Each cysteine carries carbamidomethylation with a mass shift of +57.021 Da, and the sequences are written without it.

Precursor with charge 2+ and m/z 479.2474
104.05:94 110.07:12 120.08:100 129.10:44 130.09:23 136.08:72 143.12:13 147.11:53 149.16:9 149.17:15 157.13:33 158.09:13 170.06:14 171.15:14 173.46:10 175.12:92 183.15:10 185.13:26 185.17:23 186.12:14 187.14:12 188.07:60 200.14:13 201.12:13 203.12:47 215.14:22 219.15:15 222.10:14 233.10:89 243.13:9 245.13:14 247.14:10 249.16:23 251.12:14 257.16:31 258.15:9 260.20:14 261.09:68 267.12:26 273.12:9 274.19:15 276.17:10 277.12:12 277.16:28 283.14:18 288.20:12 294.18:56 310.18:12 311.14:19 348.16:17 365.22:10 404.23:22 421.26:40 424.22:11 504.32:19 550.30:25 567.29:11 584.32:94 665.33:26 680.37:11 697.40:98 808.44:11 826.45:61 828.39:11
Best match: MEIYFVR (prob. 99%)
Mods: none | Elemental formula: C45H68N10O11S | Precursor mass error: +1.3 ppm | Explained intensity: 58% | Backbone bonds with an ion: 6 of 6 | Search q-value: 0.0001 | Organism: Fusobacterium nucleatum | Residues whose order the peaks leave open: none
Annotation:
immonium M: 104.05
immonium F: 120.08
immonium Y: 136.08
y1-NH3: 158.09
y1: 175.12
internal EI-CO: 215.14
internal FV-CO: 219.15
a2: 233.10
internal EI: 243.13
internal FV: 247.14
internal IY-CO: 249.16
y2-NH3: 257.16
b2: 261.09
y2: 274.19
internal IY: 277.16
internal YF-CO: 283.14
internal YF: 311.14
y3-NH3: 404.23
y3: 421.26
internal IYF: 424.22
y4-NH3: 567.29
y4: 584.32
y5: 697.40
y6-H2O: 808.44
y6: 826.45

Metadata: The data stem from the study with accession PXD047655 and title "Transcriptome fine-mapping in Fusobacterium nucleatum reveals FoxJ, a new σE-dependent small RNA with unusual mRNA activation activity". This sample is of Fusobacterium nucleatum subsp. nucleatum ATCC 23726 origin. Recorded for this sample: strain: ATCC 23726; material: cells; genome: NZ_CP028109.1. The sample was digested using trypsin. Recorded with HCD fragmentation (instrument: Orbitrap Fusion).